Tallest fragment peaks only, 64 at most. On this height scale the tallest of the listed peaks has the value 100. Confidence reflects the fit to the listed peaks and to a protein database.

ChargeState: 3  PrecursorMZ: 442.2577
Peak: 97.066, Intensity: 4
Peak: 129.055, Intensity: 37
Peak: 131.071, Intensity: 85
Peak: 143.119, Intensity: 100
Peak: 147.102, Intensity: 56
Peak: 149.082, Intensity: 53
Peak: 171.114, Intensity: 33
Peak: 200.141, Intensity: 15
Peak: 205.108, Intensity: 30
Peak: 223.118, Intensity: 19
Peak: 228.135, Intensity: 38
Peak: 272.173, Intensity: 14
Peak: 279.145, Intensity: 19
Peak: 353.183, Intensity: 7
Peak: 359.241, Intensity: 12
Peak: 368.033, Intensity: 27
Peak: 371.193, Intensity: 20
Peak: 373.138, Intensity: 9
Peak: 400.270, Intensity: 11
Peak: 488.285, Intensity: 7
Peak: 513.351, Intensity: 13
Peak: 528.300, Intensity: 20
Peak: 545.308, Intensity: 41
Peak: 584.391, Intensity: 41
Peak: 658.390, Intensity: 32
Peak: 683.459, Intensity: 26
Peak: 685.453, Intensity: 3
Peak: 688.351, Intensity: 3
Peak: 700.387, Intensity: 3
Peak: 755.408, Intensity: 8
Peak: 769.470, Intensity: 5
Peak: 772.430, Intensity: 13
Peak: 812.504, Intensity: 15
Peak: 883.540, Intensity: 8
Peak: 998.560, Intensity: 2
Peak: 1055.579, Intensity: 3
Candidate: GIVGDAEVALKPR
Estimated probability: 99%
Also possible: nothing close
Modifications: none
Chemical formula: C58H101N17O18
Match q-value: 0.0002
Protein: Proliferating cell nuclear antigen 1 (PCNA1, P61074)
Position in protein: 175-187
Observed mass: 1323.751 Da
Order taken from the database: G1-I2, P12-R13
Fragment annotation: 272.173: y2; 400.270: y3; 513.351: y4; 584.391: y5; 683.459: y6; 812.504: y7; 883.540: y8; 998.560: y9; 1055.579: y10; 528.300: y10^2; 171.114: b2; 143.119: a2; 371.193: internal-AEVA; 373.138: internal-GDAE

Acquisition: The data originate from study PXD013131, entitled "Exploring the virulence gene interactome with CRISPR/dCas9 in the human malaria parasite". In terms of species, the sample is from Plasmodium falciparum 3D7. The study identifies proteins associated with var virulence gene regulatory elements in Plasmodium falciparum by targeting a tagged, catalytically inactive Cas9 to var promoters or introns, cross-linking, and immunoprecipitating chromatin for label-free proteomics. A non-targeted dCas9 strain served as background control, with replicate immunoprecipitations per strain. Experimental condition: strain: 3D7. The proteins had been digested by trypsin. Run on Q Exactive HF-X, fragmented with HCD.